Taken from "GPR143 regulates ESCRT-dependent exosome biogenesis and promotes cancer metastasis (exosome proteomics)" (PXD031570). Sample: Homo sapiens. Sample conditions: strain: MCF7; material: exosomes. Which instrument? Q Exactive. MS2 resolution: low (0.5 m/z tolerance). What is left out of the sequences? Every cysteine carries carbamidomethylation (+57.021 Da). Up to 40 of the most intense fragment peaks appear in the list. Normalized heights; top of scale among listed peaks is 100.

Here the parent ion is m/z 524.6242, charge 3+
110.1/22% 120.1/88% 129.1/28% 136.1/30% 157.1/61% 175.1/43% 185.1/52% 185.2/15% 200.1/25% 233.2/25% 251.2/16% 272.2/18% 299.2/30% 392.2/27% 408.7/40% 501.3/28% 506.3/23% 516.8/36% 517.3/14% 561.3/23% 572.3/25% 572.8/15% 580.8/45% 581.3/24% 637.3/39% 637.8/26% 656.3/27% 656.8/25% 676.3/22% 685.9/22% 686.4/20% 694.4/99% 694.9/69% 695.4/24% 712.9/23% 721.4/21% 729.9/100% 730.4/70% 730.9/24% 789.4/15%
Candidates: unidentified